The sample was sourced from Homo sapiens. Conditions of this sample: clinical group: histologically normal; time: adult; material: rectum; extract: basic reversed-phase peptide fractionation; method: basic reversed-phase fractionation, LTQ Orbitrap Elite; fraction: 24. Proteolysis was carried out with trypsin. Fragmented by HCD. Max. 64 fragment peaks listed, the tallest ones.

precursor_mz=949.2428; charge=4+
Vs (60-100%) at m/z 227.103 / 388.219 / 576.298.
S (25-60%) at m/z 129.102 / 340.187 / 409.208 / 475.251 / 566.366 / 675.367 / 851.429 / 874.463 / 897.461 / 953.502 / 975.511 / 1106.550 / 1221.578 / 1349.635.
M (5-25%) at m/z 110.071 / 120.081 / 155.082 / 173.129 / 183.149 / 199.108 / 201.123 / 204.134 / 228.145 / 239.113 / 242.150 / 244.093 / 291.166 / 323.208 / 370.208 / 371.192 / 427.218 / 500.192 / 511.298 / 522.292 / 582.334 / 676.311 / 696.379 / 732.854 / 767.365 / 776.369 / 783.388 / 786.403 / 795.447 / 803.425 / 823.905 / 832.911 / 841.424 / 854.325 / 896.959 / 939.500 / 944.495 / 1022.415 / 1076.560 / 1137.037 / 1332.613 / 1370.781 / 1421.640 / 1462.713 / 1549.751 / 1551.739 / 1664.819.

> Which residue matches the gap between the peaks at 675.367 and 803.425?
The peaks are 128.058 apart, matching glutamine (Q) with residue mass 128.059.

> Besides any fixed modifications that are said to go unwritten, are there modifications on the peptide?
Yes, record carbamidomethylation on C12.

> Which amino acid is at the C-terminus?
That is lysine (K).

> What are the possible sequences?
1. RAPSVANVGSHC(cam)DLSLKIPEISIQDMTAQVTSPSGK [0.99]

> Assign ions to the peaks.
204.134 -> y2+, 291.166 -> y3+, 388.219 -> y4+, 475.251 -> y5+, 576.298 -> y6+, 675.367 -> y7+, 803.425 -> y8+, 874.463 -> y9+, 975.511 -> y10+, 1106.550 -> y11+, 1221.578 -> y12+, 1349.635 -> y13+, 1462.713 -> y14+, 1549.751 -> y15+, 228.145 -> b2+, 511.298 -> b5+, 582.334 -> b6+, 696.379 -> b7+, 795.447 -> b8+, 939.500 -> b10+, 1076.560 -> b11+, 676.311 -> b13++, 732.854 -> b14++, 1551.739 -> b15+, 776.369 -> b15++, 1664.819 -> b16+, 832.911 -> b16++, 896.959 -> b17++, 953.502 -> b18++, 129.102 -> y1-H2O+, 370.208 -> y4-H2O+, 371.192 -> y4-NH3+, 786.403 -> y8-NH3+, 1332.613 -> y13-NH3+, 767.365 -> b15-H2O++, 823.905 -> b16-H2O++, 944.495 -> b18-H2O++, 173.129 -> LS-CO internal, 199.108 -> PE-CO internal, 201.123 -> LS internal, 227.103 -> PE internal, 242.150 -> IQ internal, 244.093 -> QD internal, 340.187 -> IPE internal, 427.218 -> PEIS internal, 110.071 -> immonium H, 897.461 -> b17++ M+1

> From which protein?
Filamin-A (FLNA, P21333), residues 2149 to 2184.

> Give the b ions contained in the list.
b2, b5, b6, b7, b8, b10, b11, b13, b14, b15, b16, b17 and b18.